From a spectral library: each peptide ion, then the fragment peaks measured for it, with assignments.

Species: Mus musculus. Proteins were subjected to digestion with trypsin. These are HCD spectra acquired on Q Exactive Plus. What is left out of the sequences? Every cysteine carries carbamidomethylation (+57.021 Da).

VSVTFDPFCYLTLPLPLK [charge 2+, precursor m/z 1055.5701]
[
147.112 (29) [y1+];
159.091 (24);
159.112 (15) [a2+];
169.095 (22) [b2-H2O+];
173.127 (21) [internal-VT-CO];
175.118 (20);
183.148 (27) [internal-LP-CO];
187.107 (31) [b2+];
187.143 (17) [internal-LT-CO];
201.123 (32) [internal-VT];
211.143 (27) [internal-LP];
213.158 (13);
215.138 (16) [internal-LT];
221.127 (18) [internal-TF-CO];
226.118 (18);
229.117 (15);
242.148 (37);
244.092 (16);
245.128 (14) [internal-PF];
249.122 (14) [internal-TF];
254.149 (14);
268.165 (41) [b3-H2O+];
270.144 (35);
282.144 (23);
315.142 (23);
357.248 (92) [y3+];
364.149 (35) [internal-TFD];
369.213 (20) [b4-H2O+];
387.222 (16) [b4+];
395.227 (13);
405.159 (21) [internal-PFC];
417.214 (21);
428.215 (15);
496.239 (18);
506.297 (29);
567.384 (92) [y5+];
659.304 (17);
680.468 (27) [y6+];
731.412 (15) [y12++];
764.345 (17);
770.425 (14);
781.516 (24) [y7+];
782.356 (16) [internal-PFCYLT];
843.424 (20);
877.423 (18);
878.438 (13);
894.600 (21) [y8+];
897.389 (14);
1050.537 (17);
1057.672 (23) [y9+];
1071.523 (16);
1184.628 (14);
1217.704 (24) [y10+];
1299.637 (15);
1333.709 (21);
1403.691 (14);
1461.815 (100) [y12+];
1466.697 (14);
1467.674 (16);
1484.715 (38);
1576.829 (36) [y13+];
1684.830 (20);
1724.904 (16);
1825.942 (16)
]
Confidence: 99%